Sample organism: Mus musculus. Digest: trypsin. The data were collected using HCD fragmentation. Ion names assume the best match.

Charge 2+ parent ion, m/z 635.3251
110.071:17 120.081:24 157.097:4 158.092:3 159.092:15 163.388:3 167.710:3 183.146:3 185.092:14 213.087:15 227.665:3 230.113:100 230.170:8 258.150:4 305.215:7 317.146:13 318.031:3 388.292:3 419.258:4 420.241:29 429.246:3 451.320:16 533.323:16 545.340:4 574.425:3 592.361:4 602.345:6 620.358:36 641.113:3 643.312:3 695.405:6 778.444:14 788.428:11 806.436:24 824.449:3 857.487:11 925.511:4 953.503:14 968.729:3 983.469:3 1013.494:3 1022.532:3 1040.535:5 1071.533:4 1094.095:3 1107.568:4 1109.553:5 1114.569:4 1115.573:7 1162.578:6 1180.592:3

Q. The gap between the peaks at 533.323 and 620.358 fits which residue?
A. Gap: 87.035 | Match: serine (S) | Residue mass: 87.032

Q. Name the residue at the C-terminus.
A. Asparagine, symbol N.

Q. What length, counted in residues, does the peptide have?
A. Length: 8 residues.

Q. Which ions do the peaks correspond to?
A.
- 230.113: y2 +PN
- 317.146: y3 +S
- 420.241: b1 +[+304.2071]-D
- 533.323: b2 +I
- 620.358: b3 +S
- 806.436: b4 +W
- 953.503: b5 +F
- 1040.535: b6 +S
- 213.087: y2-NH3
- 602.345: b3-H2O
- 788.428: b4-H2O
- 1022.532: b6-H2O
- 592.361: a3
- 778.444: a4
- 925.511: a5
- 157.097: SP-CO internal
- 185.092: SP internal
- 120.081: immonium F
- 159.092: immonium W
- 305.215: intact tag

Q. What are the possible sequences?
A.
* [+304.2071]-DISWFSPN - 99%

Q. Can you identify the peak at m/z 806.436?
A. m/z 806.436 is due to b4, that is, the first 4 residues (DISW), charge 1+.

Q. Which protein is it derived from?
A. Neural cell adhesion molecule 1 (Ncam1, P13595), residues 51 to 58.

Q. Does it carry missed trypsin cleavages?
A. No, none.